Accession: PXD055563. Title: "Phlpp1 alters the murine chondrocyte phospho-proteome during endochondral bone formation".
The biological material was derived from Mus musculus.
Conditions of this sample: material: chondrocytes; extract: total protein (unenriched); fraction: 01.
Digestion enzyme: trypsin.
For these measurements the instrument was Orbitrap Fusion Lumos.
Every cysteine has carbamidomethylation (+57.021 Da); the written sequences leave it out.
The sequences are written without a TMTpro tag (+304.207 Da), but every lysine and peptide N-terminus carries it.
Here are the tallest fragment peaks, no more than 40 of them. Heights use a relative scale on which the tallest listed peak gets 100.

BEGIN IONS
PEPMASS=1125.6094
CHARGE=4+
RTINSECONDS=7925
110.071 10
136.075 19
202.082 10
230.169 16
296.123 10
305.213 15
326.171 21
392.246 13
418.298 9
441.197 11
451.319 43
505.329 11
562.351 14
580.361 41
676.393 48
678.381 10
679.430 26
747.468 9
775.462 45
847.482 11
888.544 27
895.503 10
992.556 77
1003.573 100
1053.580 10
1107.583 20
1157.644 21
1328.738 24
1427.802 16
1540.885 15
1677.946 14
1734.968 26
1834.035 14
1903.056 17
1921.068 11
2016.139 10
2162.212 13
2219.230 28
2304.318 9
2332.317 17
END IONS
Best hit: SLGNVIDPLDVIHGVSLQGLYDQLLNSNLDPSEVEK [almost certain]
Modified residues: only the fixed ones
Theoretical neutral mass: 4498.4092 Da
Precursor error: -0.2 ppm
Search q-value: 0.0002
From protein: Valine--tRNA ligase (Vars1, Q9Z1Q9)
Position in protein: 865-900
Measured neutral mass: 4498.408 Da
Stretches of unproven order: P8-D10, L17-Q18, Y21-L29, S32-E33
Fragment matches:
y1 451.319
y2 580.361
y3 679.430
y5 895.503
y6 992.556
y7 1107.583
b1 392.246
b2 505.329
b3 562.351
b4 676.393
b5 775.462
b6 888.544
b7 1003.573
b10 1328.738
b11 1427.802
b12 1540.885
b13 1677.946
b14 1734.968
b15 1834.035
b16 1921.068
b18 2162.212
b19 2219.230
b20 2332.317
b16-H2O 1903.056
b17-H2O 2016.139
a5 747.468
a20 2304.318
internal NS 202.082
internal IDP 326.171
internal DPLD 441.197
immonium H 110.071
immonium Y 136.075
tag ion 305.213